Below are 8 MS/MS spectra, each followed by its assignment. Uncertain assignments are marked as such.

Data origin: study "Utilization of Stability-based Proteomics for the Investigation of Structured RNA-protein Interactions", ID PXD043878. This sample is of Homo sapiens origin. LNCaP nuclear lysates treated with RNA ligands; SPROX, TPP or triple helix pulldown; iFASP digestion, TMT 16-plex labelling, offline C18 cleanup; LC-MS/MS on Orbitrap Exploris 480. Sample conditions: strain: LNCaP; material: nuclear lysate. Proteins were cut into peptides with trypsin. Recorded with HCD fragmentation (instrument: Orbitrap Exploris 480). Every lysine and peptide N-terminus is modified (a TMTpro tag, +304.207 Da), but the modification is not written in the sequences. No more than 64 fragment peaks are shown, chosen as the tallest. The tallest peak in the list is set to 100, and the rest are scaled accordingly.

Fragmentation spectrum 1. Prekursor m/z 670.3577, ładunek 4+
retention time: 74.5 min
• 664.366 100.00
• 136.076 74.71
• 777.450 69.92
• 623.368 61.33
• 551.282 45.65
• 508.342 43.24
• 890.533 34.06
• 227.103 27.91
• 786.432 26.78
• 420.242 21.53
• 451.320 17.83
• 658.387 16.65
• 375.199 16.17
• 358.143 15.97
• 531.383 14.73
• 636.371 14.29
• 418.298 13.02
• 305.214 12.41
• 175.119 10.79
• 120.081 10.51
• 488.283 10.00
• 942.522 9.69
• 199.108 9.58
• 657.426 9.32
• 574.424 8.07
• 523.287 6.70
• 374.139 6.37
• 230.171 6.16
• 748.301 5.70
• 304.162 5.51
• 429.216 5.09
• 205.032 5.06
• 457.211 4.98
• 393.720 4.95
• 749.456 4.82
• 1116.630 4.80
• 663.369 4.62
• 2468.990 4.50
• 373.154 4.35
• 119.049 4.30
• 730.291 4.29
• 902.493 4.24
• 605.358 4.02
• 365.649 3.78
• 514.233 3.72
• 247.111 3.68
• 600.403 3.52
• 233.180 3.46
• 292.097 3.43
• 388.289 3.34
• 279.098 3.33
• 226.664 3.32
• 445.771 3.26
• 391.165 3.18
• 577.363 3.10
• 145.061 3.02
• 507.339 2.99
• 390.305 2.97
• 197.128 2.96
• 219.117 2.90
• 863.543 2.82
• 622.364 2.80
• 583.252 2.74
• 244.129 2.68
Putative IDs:
* DMIILPEMVGSM[+15.9949]VGVYN[+0.9840]GK (0.50)
* DMIILPEM[+15.9949]VGSMVGVYN[+0.9840]GK (0.50)
What each peak is, assuming the first: {"136.076": "immonium Y", "145.061": "int. GS", "199.108": "int. PE-CO", "219.117": "int. M[+15.9949]V-CO", "227.103": "int. PE", "244.129": "int. VGS", "247.111": "int. M[+15.9949]V", "279.098": "int. YN[+0.9840]", "292.097": "int. GSM[+15.9949]", "305.214": "tag ion", "358.143": "int. PEM", "391.165": "int. VGSM[+15.9949]", "393.720": "y4++", "420.242": "b1", "451.320": "y1", "457.211": "int. PEMV", "508.342": "y2", "514.233": "int. PEMVG", "523.287": "a2", "551.282": "b2", "605.358": "y3-H2O", "623.368": "y3", "636.371": "a3", "664.366": "b3", "749.456": "a4", "777.450": "b4", "786.432": "y4", "890.533": "b5", "942.522": "y6", "1116.630": "b7"}

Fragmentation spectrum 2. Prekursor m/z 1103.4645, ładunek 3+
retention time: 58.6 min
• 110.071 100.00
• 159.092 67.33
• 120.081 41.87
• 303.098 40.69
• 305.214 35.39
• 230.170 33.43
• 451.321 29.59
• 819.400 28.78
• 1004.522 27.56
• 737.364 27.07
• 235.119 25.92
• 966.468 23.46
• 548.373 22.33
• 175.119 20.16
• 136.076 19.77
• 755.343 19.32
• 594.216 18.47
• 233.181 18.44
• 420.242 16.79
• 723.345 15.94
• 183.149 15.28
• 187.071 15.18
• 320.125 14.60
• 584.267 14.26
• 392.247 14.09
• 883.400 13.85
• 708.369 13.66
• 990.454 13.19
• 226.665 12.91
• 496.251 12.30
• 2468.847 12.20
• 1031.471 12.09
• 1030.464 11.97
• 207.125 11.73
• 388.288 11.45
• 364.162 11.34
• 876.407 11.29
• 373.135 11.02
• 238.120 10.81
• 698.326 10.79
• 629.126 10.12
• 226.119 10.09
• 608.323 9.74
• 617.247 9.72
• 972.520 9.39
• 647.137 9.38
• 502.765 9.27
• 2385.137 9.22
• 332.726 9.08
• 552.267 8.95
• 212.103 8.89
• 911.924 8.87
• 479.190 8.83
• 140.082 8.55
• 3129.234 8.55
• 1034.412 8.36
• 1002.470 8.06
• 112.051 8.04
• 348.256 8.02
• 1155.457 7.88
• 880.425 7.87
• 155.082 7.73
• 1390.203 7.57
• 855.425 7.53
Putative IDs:
* DMM[+15.9949]ANFHLNDLEAPHEDDAEGEGEWD as its M+1 isotope (0.55)
* DM[+15.9949]MANFHLNDLEAPHEDDAEGEGEWD as its M+1 isotope (0.35)
What each peak is, assuming the first: {"110.071": "immonium H", "120.081": "immonium F", "159.092": "immonium W", "305.214": "tag ion", "320.125": "y2", "364.162": "int. PHE", "373.135": "int. DAEG", "392.247": "a1", "420.242": "b1", "479.190": "int. PHED", "584.267": "b7++", "594.216": "int. PHEDD", "755.343": "b10++", "819.400": "b5-CH4SO", "876.407": "b12++", "883.400": "b5", "911.924": "b13++", "966.468": "b6-CH4SO", "1002.470": "a6", "1030.464": "b6", "1031.471": "b6 iso1"}

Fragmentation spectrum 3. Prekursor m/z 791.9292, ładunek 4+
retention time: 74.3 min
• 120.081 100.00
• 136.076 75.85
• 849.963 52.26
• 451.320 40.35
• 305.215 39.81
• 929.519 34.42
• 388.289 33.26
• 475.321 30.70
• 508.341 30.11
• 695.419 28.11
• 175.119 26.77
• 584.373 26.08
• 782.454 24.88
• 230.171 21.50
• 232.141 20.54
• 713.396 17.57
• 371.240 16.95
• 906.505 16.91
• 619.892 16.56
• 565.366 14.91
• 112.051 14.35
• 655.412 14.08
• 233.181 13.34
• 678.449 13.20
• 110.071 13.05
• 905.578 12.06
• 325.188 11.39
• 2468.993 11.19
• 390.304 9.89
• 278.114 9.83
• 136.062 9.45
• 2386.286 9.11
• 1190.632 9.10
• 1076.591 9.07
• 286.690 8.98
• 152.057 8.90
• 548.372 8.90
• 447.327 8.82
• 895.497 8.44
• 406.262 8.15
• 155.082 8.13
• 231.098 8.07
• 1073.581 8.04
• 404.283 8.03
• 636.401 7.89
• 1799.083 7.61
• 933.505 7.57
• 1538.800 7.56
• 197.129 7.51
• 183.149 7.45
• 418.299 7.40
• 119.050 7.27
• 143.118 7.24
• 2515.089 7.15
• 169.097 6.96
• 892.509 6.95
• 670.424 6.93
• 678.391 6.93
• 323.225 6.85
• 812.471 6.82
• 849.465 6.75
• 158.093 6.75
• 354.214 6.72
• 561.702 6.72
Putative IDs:
* GLPYKATEN[+0.9840]DIYNFFSPLNPVR (0.85)
Theoretical neutral mass: 3163.6839 Da; Matched intensity: 54%
What each peak is: {"120.081": "immonium F", "136.076": "immonium Y", "158.093": "y1-NH3", "175.119": "y1", "197.129": "int. PV", "231.098": "int. TE", "278.114": "int. YN", "305.215": "tag ion", "325.188": "int. PLN", "354.214": "y3-NH3", "371.240": "y3", "447.327": "a2", "475.321": "b2", "584.373": "b5++", "619.892": "b6++", "678.391": "y6-NH3", "695.419": "y6", "782.454": "y7", "849.963": "b10++", "906.505": "b11++", "929.519": "y8", "1076.591": "y9", "1190.632": "y10"}

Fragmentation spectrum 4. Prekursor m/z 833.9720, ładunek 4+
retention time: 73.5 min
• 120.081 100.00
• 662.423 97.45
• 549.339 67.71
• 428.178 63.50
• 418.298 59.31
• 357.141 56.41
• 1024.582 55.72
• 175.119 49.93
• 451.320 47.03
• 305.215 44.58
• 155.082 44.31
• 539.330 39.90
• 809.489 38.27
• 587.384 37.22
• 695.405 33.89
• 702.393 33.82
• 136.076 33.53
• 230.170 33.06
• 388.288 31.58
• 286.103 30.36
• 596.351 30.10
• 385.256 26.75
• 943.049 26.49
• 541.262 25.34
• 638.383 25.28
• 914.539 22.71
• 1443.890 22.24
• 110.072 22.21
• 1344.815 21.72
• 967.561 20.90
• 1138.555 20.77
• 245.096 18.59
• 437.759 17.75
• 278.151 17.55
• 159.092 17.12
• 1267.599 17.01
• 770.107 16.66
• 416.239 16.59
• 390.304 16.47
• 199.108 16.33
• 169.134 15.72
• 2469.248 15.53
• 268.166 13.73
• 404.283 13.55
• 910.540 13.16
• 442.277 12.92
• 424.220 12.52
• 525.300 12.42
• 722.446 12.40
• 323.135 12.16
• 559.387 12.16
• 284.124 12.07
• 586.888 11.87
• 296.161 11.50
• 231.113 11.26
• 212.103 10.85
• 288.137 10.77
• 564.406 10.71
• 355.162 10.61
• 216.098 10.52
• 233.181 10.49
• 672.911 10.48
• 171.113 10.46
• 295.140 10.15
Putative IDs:
* IMLFTGGPPTQGPGMVVGDELKIPIR as its M+1 isotope (0.95)
* IMLFTGGPPTQ[+0.9840]GPGMVVGDELKIPIR (0.05)
Theoretical neutral mass: 3330.8693 Da; Matched intensity: 54%; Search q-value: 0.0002
What each peak is, assuming the first: {"120.081": "immonium F", "155.082": "int. GP", "171.113": "int. PT-CO", "175.119": "y1", "199.108": "int. PT", "212.103": "int. GGP", "216.098": "int. TGG", "278.151": "int. PPT-H2O", "288.137": "int. GMV", "296.161": "int. PPT", "305.215": "tag ion", "385.256": "y3", "390.304": "a1", "418.298": "b1", "424.220": "int. PPTQ", "549.339": "b2", "586.888": "y7++", "587.384": "y7++ iso1", "662.423": "b3", "672.911": "y9++", "722.446": "y10++", "770.107": "y19+++", "809.489": "b4", "910.540": "b5", "914.539": "y14++", "943.049": "y15++", "967.561": "b6", "1024.582": "b7", "1344.815": "y9", "1443.890": "y10"}

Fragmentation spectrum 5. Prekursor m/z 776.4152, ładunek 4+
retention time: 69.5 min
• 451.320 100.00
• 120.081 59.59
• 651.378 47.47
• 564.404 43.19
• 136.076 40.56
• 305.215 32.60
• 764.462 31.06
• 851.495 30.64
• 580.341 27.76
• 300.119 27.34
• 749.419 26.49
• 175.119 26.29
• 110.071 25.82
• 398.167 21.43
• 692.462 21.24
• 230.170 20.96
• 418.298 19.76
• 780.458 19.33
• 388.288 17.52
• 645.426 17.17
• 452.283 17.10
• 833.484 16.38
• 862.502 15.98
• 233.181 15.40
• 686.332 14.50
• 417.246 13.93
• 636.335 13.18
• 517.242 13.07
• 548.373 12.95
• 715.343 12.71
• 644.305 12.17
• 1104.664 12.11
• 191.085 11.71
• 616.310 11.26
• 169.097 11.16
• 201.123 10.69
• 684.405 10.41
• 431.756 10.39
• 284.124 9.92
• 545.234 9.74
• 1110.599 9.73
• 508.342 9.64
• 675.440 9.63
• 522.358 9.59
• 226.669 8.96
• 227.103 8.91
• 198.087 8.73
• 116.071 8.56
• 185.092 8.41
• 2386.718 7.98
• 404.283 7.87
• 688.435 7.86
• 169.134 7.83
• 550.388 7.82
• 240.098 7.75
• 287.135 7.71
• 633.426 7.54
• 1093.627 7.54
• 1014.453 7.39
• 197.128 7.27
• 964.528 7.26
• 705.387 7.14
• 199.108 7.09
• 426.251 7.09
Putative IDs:
* FQALSMQSSPN[+0.9840]GQFVAPSDIQLK (0.75)
* FQALSMQSSPNGQFVAPSDIQLK as its M+1 isotope (0.10)
What each peak is, assuming the first: {"120.081": "immonium F", "300.119": "int. SPN[+0.9840]", "305.215": "tag ion", "398.167": "int. PN[+0.9840]GQ", "451.320": "y1", "452.283": "b1", "545.234": "int. PN[+0.9840]GQF", "564.404": "y2", "580.341": "b2", "644.305": "int. PN[+0.9840]GQFV", "651.378": "b3", "675.440": "y3-NH3", "692.462": "y3", "764.462": "b4", "833.484": "b5-H2O", "851.495": "b5", "964.528": "b6-H2O", "1104.664": "y7", "1110.599": "b7"}

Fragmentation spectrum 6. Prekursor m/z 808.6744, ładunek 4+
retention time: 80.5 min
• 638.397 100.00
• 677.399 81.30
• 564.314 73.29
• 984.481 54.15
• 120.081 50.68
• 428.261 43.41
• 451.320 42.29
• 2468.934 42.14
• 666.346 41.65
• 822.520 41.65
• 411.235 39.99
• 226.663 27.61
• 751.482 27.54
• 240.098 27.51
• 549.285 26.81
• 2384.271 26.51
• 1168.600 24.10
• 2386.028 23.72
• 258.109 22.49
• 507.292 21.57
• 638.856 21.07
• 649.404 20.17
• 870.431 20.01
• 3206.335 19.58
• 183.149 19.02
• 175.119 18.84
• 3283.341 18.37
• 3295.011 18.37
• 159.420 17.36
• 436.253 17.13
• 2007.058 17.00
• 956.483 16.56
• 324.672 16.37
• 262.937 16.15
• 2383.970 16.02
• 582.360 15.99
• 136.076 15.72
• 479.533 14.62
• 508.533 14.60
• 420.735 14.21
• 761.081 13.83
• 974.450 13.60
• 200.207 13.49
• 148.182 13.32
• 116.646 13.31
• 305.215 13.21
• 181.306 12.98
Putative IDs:
* MTEFGNLALIDQDAGQEDGVAIPLPGVR as its M+1 isotope (0.85)
Theoretical neutral mass: 3229.6614 Da; Matched intensity: 40%; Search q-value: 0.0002
What each peak is: {"120.081": "immonium F", "175.119": "y1", "305.215": "tag ion", "411.235": "y4-NH3", "428.261": "y4", "436.253": "b1", "638.397": "y6", "666.346": "b3", "751.482": "y7", "822.520": "y8", "870.431": "b5", "956.483": "a6", "984.481": "b6", "1168.600": "b8"}

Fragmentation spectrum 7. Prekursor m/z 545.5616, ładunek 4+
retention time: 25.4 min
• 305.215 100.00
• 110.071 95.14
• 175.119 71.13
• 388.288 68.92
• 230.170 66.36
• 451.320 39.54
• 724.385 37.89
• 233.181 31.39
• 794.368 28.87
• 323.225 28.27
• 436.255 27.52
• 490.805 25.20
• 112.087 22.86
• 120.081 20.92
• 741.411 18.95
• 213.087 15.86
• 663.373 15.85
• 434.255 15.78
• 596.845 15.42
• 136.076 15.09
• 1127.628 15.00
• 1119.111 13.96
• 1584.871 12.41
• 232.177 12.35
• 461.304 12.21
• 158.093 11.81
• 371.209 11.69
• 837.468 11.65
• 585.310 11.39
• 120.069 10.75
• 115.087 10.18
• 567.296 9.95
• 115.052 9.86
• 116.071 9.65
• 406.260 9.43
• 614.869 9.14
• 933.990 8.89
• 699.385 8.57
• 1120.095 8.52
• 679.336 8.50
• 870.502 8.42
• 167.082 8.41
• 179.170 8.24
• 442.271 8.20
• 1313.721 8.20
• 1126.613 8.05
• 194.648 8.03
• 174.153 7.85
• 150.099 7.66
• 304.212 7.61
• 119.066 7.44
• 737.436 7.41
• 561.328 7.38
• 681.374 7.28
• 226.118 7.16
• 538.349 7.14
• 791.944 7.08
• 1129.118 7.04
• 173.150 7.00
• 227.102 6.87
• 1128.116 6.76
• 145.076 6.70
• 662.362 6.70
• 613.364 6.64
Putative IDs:
* MQN[+0.9840]DVKLPQGQRR (0.85)
* MQ[+0.9840]NDVKLPQGQRR (0.10)
Theoretical neutral mass: 2178.2189 Da; Matched intensity: 33%; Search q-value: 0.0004
What each peak is, assuming the first: {"112.087": "immonium R-NH3", "158.093": "y1-NH3", "175.119": "y1", "305.215": "tag ion", "371.209": "y6++", "436.255": "b1", "567.296": "int. PQGQR", "663.373": "b6++", "679.336": "b3", "724.385": "y6-NH3", "741.411": "y6", "794.368": "b4", "837.468": "y7-NH3"}

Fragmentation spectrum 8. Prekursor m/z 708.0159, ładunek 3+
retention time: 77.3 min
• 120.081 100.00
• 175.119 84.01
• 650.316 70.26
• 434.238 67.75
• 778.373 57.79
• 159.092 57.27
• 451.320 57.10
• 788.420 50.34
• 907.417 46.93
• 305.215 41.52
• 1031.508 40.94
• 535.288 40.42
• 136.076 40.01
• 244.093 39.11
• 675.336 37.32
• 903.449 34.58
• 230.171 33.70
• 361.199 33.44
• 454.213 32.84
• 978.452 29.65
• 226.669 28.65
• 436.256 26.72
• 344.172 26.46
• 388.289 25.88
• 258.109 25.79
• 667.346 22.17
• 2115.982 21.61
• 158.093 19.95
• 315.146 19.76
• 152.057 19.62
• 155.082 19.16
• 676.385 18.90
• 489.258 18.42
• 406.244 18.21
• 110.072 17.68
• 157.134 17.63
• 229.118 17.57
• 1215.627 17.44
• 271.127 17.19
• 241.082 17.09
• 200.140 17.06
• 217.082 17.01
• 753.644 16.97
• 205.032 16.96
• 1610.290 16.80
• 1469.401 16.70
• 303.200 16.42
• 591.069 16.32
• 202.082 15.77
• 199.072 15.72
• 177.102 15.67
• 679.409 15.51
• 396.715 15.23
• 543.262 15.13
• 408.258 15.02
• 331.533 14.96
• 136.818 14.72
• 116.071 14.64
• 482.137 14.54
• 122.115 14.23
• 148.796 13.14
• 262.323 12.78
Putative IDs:
* M[+15.9949]TD[-18.0106]QEAIQDLWQWR (0.45)
* M[+15.9949]T[-18.0106]DQEAIQDLWQWR (0.40)
What each peak is, assuming the first: {"158.093": "y1-NH3", "159.092": "immonium W", "175.119": "y1", "305.215": "tag ion", "344.172": "y2-NH3", "361.199": "y2", "489.258": "y3", "535.288": "b2-H2O", "650.316": "b3", "675.336": "y4", "778.373": "b4", "788.420": "y5", "903.449": "y6", "907.417": "b5", "978.452": "b6", "1031.508": "y7", "1215.627": "y9"}